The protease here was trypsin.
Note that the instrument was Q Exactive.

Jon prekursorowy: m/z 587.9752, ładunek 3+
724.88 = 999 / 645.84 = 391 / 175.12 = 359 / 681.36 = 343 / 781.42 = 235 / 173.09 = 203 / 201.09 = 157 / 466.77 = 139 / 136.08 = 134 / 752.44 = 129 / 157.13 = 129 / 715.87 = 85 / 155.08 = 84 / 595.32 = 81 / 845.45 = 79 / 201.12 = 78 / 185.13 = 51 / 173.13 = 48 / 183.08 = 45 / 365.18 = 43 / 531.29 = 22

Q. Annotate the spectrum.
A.
- y1 +R, 175.12
- y7^2+, 466.77
- y8^2+ +E, 531.29
- y9^2+ +Q, 595.32
- y10^2+ +T, 645.84
- y11^2+ +A, 681.36
- y12^2+ +S, 724.88
- y13^2+ +I, 781.42
- b2 +EA, 201.09
- y6-NH3, 752.44
- y12-H2O^2+, 715.87
- b2-H2O, 183.08
- a2, 173.09
- AI-CO internal, 157.13
- IS-CO internal, 173.13
- AI internal, 185.13
- IS internal, 201.12
- Y immonium, 136.08

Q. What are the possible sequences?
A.
1. EAISATQEYPIRVER, very strong

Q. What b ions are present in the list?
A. b2.